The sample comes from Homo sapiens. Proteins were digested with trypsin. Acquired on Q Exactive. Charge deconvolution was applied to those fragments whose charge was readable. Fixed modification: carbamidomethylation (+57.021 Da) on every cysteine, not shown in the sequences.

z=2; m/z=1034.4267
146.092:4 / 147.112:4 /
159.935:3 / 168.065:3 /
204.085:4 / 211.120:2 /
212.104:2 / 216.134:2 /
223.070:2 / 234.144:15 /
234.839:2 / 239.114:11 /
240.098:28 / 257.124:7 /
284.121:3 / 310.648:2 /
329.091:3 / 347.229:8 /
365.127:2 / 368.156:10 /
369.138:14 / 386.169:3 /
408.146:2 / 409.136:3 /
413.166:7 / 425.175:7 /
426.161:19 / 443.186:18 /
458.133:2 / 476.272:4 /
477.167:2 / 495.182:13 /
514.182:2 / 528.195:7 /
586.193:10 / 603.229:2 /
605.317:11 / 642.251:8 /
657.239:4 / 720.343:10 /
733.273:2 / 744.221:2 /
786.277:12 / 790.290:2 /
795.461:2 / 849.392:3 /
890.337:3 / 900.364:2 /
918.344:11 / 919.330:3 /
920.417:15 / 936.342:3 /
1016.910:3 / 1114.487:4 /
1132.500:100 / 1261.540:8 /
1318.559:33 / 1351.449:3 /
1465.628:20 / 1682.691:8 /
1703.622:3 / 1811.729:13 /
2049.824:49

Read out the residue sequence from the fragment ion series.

Precursor neutral mass is 2066.839 Da (m/z 1034.4267, charge state 2+).

y ions in order from the C-terminus, measured from water plus a proton (19.018):
y1 147.112: +128.094 = K
y2 234.144: +87.032 = S
y3 347.229: +113.085 = L/I
y4 476.272: +129.043 = E
y5 605.317: +129.045 = E
y6 720.343: +115.026 = D
y7 849.392: +129.049 = E
y8 920.417: +71.025 = A
y10 1132.500: +212.083 = perhaps D + P (order unknown)
y11 1261.540: +129.040 = E
y12 1318.559: +57.019 = G
y13 1465.628: +147.069 = F
y15 1682.691: +217.063 = perhaps C(+57.02) + G (order unknown)
y16 1811.729: +129.038 = E
Last y ion to MH+: 256.12 = maybe Q + Q

The b ladder begins at 1.007 (a proton) and is read from the N-terminus:
b2 257.124: +256.117 = maybe Q + Q
b3 386.169: +129.045 = E
b4 443.186: +57.017 = G
b5 603.229: +160.043 = C(+57.02)
b(n) 936.342: +333.113 = perhaps M(+15.99) + W (order unknown)

That gives <256.117>EGCFGE<212.083>AEDEELSK; these steps do not settle the rest. L = Leu or Ile.

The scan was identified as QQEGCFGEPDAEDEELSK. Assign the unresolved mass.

256.117 Da is QQ, whose residues add up to 256.117.
212.083 Da is PD, whose residues add up to 212.080.
The whole peptide comes to 2066.837 Da, against 2066.839 measured.

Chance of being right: 99%
Marked peaks:
147.112 y1
216.134 y2-H2O
234.144 y2
239.114 b2-H2O
240.098 b2-NH3
257.124 b2
284.121 internal GEP
347.229 y3
365.127 internal GCF
368.156 b3-H2O
369.138 b3-NH3
386.169 b3
413.166 internal EPDA
425.175 b4-H2O
426.161 b4-NH3
443.186 b4
476.272 y4
528.195 internal PDAED
586.193 b5-NH3
603.229 b5
605.317 y5
657.239 internal PDAEDE
720.343 y6
733.273 b6-NH3
790.290 b7-NH3
849.392 y7
918.344 b8-H2O
919.330 b8-NH3
920.417 y8
936.342 b8
1114.487 y10-H2O
1132.500 y10
1261.540 y11
1318.559 y12
1465.628 y13
1682.691 y15
1703.622 b15-H2O
1811.729 y16